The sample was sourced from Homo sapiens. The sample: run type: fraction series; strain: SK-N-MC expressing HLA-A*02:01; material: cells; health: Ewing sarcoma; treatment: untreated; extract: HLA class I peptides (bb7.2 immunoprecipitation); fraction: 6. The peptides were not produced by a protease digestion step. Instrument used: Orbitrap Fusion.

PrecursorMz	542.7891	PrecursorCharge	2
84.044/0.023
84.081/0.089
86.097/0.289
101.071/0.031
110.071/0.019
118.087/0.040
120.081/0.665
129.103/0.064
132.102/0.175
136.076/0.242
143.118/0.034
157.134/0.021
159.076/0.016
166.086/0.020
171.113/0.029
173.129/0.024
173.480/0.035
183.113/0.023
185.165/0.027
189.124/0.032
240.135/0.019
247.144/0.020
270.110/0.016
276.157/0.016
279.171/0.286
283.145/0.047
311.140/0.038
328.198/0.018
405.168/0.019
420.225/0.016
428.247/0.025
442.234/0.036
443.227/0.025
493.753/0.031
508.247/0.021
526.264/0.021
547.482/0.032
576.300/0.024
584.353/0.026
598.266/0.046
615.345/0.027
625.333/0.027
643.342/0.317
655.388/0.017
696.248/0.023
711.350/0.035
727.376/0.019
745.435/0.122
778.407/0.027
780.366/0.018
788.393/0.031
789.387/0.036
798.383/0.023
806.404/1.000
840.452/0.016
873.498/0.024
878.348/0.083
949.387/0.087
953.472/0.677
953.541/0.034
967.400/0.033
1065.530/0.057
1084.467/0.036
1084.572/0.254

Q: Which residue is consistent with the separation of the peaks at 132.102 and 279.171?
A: Between the peaks lies a gap of 147.069, matching phenylalanine (F), for which the residue mass is 147.068.

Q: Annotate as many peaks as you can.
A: 132.102 = y1 +L | 279.171 = y2 +F | 442.234 = y3 +Y | 328.198 = b3 +KQA | 443.227 = b4 +D | 643.342 = b6 +TV | 806.404 = b7 +Y | 953.472 = b8 +F | 240.135 = b2-NH3 | 526.264 = b5-H2O | 625.333 = b6-H2O | 788.393 = b7-H2O | 789.387 = b7-NH3 | 615.345 = a6 | 778.407 = a7 | 1084.572 = precursor | 283.145 = int. YF-CO | 311.140 = int. YF | 84.044 = immonium Q-NH3 | 84.081 = immonium K-NH3 | 86.097 = immonium L/I | 101.071 = immonium Q | 120.081 = immonium F | 136.076 = immonium Y

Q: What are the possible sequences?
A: KQADTVYFL [near certain]

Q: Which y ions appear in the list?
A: y1, y2 and y3.

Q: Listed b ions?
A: b3, b4, b6, b7 and b8.